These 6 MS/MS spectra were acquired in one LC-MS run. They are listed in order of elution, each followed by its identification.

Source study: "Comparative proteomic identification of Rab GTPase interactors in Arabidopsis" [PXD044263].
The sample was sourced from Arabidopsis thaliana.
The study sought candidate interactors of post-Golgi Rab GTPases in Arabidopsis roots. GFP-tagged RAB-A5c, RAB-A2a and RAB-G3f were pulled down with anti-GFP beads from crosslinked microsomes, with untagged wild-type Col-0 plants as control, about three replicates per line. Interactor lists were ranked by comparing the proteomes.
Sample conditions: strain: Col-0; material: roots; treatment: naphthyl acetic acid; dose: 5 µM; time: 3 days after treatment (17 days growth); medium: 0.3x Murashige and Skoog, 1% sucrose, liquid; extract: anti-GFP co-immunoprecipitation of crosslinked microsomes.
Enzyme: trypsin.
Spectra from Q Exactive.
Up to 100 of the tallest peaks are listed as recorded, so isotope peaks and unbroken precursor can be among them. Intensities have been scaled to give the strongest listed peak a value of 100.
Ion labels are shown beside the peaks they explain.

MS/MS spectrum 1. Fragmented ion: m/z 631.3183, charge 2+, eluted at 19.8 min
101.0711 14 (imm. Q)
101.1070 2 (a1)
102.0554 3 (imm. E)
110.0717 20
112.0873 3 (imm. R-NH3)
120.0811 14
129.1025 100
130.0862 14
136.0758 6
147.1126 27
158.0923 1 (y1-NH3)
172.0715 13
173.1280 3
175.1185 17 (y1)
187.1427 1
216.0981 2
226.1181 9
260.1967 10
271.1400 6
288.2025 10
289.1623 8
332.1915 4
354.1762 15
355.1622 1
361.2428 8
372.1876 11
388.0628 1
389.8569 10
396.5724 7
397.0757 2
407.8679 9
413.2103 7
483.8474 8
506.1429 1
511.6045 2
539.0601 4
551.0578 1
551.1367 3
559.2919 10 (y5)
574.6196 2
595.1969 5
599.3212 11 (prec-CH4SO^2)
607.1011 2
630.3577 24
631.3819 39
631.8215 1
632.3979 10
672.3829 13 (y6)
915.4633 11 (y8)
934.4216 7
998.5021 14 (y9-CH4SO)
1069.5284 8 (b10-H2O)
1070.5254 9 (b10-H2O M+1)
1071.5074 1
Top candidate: KAM[+15.9949]NEINAAQR
Estimated confidence: high, 90%
Calculated monoisotopic mass: 1260.6245 Da
Error: -1.9 ppm
Organism: Arabidopsis thaliana
Precursor neutral mass: 1260.622 Da
Order not shown by the fragments: K1-M3, N4-E5, N7-Q10

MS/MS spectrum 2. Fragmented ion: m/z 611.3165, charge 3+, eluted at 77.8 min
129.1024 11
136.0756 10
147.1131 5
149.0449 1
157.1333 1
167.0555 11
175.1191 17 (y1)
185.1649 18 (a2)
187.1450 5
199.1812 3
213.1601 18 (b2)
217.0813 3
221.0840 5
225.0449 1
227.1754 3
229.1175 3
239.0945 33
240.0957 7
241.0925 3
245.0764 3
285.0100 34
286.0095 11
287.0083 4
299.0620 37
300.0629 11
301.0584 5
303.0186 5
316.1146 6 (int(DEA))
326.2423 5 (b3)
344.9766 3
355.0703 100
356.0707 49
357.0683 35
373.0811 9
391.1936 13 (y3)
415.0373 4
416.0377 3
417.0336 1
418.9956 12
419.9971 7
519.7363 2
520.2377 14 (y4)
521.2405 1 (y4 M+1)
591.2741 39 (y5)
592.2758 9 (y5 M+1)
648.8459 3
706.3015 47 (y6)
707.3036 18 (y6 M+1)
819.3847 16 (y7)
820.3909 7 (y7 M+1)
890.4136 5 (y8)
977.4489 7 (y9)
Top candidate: VLLLDEATSALDAESER
Estimated confidence: very high, 99%
Calculated monoisotopic mass: 1830.9211 Da
Error: +3.6 ppm
Precursor neutral mass: 1830.928 Da
Order not shown by the fragments: V1-L2, L4-T8, S15-E16

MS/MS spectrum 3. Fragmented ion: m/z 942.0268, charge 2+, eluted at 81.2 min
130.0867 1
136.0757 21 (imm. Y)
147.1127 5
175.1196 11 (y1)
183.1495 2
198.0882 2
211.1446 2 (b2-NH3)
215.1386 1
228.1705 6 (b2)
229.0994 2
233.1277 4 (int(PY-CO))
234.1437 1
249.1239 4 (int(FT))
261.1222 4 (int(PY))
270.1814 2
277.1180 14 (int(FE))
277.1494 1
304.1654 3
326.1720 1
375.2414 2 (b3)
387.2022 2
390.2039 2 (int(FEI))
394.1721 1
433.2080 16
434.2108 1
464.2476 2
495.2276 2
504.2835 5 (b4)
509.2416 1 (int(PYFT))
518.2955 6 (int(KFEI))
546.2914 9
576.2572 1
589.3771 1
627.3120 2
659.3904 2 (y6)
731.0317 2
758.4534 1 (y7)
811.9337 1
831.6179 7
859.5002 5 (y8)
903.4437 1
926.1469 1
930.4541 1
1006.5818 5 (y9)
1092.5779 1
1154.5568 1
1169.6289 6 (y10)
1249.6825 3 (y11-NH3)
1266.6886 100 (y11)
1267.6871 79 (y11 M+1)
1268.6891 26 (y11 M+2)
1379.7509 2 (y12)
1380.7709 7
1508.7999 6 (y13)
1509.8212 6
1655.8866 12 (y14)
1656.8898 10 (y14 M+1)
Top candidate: VKFEIPYFTVSGIQVR
Estimated confidence: very high, 99%
Calculated monoisotopic mass: 1882.0353 Da
Error: +2.0 ppm
Precursor neutral mass: 1882.039 Da
Order not shown by the fragments: V1-K2, S11-V15

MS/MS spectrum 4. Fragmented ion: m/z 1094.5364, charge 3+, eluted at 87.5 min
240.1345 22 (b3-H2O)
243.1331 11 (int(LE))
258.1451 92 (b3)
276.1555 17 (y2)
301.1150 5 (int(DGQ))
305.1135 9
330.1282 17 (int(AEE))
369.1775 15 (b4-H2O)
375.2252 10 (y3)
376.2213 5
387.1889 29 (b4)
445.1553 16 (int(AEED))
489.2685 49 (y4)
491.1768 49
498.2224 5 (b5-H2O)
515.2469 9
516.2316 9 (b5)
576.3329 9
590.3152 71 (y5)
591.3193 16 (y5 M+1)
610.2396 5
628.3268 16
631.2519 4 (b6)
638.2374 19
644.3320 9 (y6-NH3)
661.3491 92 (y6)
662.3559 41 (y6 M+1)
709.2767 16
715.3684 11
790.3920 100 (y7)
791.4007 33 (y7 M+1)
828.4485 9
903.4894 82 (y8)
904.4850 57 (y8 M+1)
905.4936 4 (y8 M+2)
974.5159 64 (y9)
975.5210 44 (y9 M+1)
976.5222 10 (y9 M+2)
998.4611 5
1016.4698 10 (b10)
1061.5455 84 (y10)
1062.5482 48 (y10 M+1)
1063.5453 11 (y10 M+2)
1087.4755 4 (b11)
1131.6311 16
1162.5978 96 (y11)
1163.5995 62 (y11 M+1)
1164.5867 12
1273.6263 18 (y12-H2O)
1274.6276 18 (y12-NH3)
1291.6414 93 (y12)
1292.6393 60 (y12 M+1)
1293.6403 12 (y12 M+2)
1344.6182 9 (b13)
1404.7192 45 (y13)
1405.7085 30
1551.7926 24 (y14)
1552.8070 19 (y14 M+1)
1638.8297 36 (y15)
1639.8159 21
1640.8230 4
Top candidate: SVAEEDGQSLAEKEGLSFLETSALEATNVEK
Estimated confidence: very high, 99%
Calculated monoisotopic mass: 3280.5834 Da
Error: +1.2 ppm
Organism: Arabidopsis thaliana
Precursor neutral mass: 3280.587 Da
Order not shown by the fragments: S1-A3, G7-L10, E12-K13, E14-L16, E30-K31

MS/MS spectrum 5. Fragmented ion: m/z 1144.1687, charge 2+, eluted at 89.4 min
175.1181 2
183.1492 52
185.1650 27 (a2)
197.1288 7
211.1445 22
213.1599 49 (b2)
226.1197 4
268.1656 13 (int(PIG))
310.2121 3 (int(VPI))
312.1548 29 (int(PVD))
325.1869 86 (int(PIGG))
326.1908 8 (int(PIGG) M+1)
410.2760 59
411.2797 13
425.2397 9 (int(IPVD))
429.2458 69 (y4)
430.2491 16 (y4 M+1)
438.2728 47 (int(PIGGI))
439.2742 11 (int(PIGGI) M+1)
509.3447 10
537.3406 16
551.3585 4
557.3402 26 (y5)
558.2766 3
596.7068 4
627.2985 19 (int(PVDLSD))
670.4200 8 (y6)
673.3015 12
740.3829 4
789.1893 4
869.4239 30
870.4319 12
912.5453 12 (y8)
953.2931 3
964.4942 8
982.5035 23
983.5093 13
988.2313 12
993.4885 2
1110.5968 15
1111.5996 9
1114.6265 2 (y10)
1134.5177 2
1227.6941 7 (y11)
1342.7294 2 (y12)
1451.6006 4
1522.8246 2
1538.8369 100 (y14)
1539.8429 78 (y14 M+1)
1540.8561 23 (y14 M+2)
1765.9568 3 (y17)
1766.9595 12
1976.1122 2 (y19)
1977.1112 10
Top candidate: IVVPIGGIPVDLSDLELKPQGK
Estimated confidence: very high, 99%
Calculated monoisotopic mass: 2286.3199 Da
Error: +1.3 ppm
Precursor neutral mass: 2286.323 Da
Order not shown by the fragments: I1-V2, P4-I5, G6-I8, P9-V10, S13-D14, L15-E16, P19-K22

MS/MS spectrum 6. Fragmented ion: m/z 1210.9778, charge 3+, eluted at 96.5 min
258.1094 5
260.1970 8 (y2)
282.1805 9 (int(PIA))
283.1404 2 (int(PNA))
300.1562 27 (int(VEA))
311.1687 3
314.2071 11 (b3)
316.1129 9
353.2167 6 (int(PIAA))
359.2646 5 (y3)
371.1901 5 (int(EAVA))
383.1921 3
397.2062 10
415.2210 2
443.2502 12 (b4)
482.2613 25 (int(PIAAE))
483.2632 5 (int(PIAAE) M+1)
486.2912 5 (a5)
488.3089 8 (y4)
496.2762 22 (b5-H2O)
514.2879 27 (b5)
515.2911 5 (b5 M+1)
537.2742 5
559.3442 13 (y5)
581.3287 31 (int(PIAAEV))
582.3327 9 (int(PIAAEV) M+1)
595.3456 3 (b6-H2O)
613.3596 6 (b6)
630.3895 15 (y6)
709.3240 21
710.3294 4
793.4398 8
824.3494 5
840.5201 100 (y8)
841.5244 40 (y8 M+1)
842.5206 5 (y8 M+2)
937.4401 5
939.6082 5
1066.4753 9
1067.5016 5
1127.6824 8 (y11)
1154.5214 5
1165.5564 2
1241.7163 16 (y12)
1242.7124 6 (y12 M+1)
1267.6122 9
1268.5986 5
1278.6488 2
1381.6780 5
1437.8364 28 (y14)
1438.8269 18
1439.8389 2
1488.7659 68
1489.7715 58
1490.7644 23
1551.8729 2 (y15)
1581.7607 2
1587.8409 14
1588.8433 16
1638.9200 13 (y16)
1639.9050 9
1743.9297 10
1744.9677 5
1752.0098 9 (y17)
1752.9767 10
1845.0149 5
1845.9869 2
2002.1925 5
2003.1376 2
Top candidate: TLVEAVAENC[+57.0215]PNAFIHIISNPVNSTVPIAAEVLK
Estimated confidence: high, 90%
Calculated monoisotopic mass: 3629.9127 Da
Error: -0.3 ppm
Precursor neutral mass: 3629.912 Da
Order not shown by the fragments: T1-V3, A7-I17, P21-V22, S24-V26, P27-I28, L33-K34